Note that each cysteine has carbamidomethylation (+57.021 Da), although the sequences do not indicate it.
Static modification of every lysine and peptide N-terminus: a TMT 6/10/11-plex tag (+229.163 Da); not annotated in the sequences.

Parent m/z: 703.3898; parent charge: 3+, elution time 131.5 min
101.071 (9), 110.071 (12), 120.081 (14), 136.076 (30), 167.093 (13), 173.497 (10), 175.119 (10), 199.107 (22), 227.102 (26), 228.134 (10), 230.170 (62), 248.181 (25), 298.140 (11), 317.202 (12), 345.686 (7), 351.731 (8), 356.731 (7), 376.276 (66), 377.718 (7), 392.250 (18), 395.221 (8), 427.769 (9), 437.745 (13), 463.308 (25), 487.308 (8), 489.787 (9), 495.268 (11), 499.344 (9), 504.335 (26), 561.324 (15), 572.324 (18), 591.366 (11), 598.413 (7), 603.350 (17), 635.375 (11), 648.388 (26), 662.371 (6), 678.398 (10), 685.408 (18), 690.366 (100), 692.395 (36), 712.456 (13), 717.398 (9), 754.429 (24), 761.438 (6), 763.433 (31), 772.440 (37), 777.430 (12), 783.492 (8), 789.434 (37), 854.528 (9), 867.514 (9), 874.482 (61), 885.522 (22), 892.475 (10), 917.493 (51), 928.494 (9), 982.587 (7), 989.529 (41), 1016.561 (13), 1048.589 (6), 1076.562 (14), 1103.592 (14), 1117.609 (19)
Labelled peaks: imm Q at 101.071, imm Y at 136.076, whole tag at 230.170, y1+ at 376.276, y6++ at 437.745, y2+ at 463.308, b3+ at 572.324, y3+ at 591.366, y4+ at 648.388, b4+ at 685.408, b5-H2O+ at 754.429, b5+ at 772.440, y5+ at 777.430, b6-H2O+ at 867.514, y6+ at 874.482, b6+ at 885.522, b7+ at 1048.589, b8-H2O+ at 1117.609
Possible peptides:
- VNELSLYSVPEGQSK	99%
Elemental formula: C88[13C]8H156N20[15N]2O30
Calculated mass: 2107.1567 Da
Cleavages seen: 11 of 14
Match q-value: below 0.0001
From protein: MICOS complex subunit (APOO, A0A8D1MC70)
Position in protein: 37-51
Measured neutral mass: 2107.148 Da
Order not fixed by the main ion series: V1-E3, S8-V9

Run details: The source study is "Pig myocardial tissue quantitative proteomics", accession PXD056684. Source organism: Sus scrofa domesticus. Myocardial proteins were digested with trypsin on 30K filters and labelled with TMT10plex. Peptides were separated on a 50 cm C18 nano-column with a 300 min gradient and analysed on an Orbitrap Fusion by DDA with HCD fragmentation. Experimental condition: strain: Large White; material: myocardial tissue. Cleavage enzyme: trypsin. These are HCD spectra acquired on Orbitrap Fusion.